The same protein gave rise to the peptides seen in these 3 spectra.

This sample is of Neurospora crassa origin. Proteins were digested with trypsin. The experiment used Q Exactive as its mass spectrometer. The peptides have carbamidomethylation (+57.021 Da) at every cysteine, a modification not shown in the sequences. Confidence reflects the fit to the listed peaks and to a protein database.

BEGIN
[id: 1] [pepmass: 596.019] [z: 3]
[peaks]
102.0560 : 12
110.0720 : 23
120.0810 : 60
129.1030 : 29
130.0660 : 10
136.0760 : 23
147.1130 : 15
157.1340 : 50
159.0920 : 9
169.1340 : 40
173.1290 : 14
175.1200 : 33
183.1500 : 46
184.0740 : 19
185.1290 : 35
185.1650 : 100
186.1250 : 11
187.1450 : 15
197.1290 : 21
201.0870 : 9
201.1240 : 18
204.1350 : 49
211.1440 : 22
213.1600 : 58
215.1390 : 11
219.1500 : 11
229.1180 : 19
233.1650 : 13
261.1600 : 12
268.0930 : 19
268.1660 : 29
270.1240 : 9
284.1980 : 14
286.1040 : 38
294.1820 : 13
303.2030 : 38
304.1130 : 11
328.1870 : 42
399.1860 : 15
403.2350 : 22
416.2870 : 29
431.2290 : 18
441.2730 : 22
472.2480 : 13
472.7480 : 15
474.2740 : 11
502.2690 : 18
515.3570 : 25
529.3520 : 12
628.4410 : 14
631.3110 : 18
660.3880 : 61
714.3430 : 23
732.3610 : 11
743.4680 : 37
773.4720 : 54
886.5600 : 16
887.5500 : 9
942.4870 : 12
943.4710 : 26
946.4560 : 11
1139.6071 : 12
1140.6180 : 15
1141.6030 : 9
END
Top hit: IVPLGYAETVDIVLVGK
Certainty: 0.99
Alternatives: none
Peaks accounted for: {"imm. E": 102.06, "y1-H2O": 129.10, "imm. Y": 136.08, "y1": 147.11, "a2": 185.17, "y2-H2O": 186.13, "y2": 204.14, "b2": 213.16, "int PLG": 268.17, "y3": 303.20, "int VDI": 328.19, "y4": 416.29, "int PLGY": 431.23, "int DIVL": 441.27, "int PLGYA": 502.27, "y5": 515.36, "y6": 628.44, "int PLGYAE": 631.31, "y7": 743.47}

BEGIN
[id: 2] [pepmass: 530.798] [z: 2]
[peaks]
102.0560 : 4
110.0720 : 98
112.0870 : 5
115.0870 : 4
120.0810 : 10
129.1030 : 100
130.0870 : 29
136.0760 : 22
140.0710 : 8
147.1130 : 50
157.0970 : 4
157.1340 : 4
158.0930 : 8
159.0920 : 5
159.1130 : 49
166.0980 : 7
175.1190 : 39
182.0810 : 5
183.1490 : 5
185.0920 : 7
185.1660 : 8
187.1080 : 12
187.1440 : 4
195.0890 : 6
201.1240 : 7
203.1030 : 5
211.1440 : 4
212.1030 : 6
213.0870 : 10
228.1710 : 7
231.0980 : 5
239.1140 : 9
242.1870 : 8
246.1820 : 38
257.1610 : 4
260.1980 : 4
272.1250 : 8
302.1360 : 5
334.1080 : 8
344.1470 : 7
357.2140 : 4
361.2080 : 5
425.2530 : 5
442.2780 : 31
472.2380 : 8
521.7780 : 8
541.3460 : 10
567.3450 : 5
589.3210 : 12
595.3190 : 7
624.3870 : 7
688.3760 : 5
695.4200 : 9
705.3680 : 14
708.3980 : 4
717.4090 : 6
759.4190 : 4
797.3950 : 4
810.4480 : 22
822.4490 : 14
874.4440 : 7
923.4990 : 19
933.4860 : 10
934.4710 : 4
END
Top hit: ETLKLDDVK
Certainty: 0.99
Alternatives: none
Peaks accounted for: {"a1": 102.06, "y1-H2O": 129.10, "y1-NH3": 130.09, "y1": 147.11, "a2": 203.10, "b2-H2O": 213.09, "y2-H2O": 228.17, "b2": 231.10, "y2": 246.18, "int LDD": 344.15, "int KLD": 357.21, "y3": 361.21, "int KLDD": 472.24, "b5-H2O": 567.35, "y5": 589.32, "y6": 717.41}

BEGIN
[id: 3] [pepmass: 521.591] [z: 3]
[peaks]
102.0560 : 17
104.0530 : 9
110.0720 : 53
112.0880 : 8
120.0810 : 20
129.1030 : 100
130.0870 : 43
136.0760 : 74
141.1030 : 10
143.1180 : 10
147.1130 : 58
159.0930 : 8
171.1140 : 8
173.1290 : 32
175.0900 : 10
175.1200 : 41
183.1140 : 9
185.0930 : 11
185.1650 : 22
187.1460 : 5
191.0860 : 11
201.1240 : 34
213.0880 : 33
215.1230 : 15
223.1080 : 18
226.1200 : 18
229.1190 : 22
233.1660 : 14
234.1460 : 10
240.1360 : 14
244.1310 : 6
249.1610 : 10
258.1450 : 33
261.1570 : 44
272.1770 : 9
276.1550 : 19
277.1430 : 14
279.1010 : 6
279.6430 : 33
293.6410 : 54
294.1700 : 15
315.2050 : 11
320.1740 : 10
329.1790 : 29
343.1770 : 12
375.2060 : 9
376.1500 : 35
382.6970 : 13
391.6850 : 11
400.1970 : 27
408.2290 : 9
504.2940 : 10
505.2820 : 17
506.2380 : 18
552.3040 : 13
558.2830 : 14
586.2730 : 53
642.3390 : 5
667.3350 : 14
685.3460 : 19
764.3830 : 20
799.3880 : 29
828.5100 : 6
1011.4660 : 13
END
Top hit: HRYEVNPDYIEK
Certainty: 0.99
Alternatives: none
Peaks accounted for: {"imm. E": 102.06, "imm. H": 110.07, "imm. R-NH3": 112.09, "y1-H2O": 129.10, "y1-NH3": 130.09, "imm. Y": 136.08, "y1": 147.11, "int PD-CO": 185.09, "int PD": 213.09, "b3^2+": 229.12, "y2-H2O": 258.15, "y2": 276.16, "b2-NH3": 277.14, "b4^2+": 293.64, "b2": 294.17, "int RY": 320.17, "b5^2+": 343.18, "int PDY": 376.15, "y6^2+": 382.70, "b6-NH3^2+": 391.69, "b6^2+": 400.20, "b8^2+": 506.24, "y4": 552.30, "a4": 558.28, "b4": 586.27, "y5": 667.34, "b5": 685.35, "y6": 764.38, "b6": 799.39, "b8": 1011.47}

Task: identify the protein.
CTP synthase (pyr-7, Q7RZV2).

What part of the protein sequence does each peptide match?
ETLKLDDVK (266-274), IVPLGYAETVDIVLVGK (293-309), HRYEVNPDYIEK (485-496).

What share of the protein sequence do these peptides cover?
They cover 7% of the protein, 38 of its 579 residues.